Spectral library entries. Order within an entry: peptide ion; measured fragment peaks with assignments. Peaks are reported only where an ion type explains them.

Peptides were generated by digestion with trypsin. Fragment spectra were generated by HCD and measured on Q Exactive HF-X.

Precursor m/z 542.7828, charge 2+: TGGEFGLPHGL
102.056, 301 immonium E
110.073, 387 immonium H
115.052, 397 int. GG
120.082, 2754 immonium F
131.083, 1056 a2
141.068, 1141 b2-H2O
159.078, 9999 b2
183.152, 270 int. LP-CO
187.074, 5092 int. GE
198.090, 299 b3-H2O
207.127, 311 int. PH-CO
211.146, 485 int. LP
216.101, 2163 b3
235.119, 1291 int. PH
244.096, 794 int. GGE
277.121, 272 int. EF
292.144, 159 int. PHG
317.150, 673 a4
326.186, 981 y3
327.135, 431 b4-H2O
334.144, 313 int. GEF
345.144, 1240 b4
370.712, 316 y7++
405.229, 2447 y4-H2O
415.240, 148 int. FGLP
423.240, 4279 y4
474.203, 205 b5-H2O
531.225, 234 b6-H2O
533.775, 191 precursor-H2O++
536.326, 367 y5
593.349, 1991 y6
644.315, 264 b7-H2O
740.418, 2220 y7
851.451, 210 y8-H2O
869.459, 210 y8
926.483, 612 y9
983.505, 554 y10
ID confidence: almost certain, 99%

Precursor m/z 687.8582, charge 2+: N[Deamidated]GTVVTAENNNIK
129.104, 2786 y1-H2O
130.088, 917 y1-NH3
147.115, 3008 y1
256.095, 5115 b3-H2O
260.200, 1392 y2
274.107, 6148 b3
355.166, 7520 b4-H2O
373.176, 3170 b4
374.245, 803 y3
454.239, 1182 b5-H2O
545.301, 3148 a6
573.291, 838 b6
731.377, 2505 y6
802.414, 3383 y7
903.463, 9999 y8
985.503, 812 y9-NH3
1002.532, 7145 y9
1101.601, 1041 y10
ID confidence: almost certain, 98%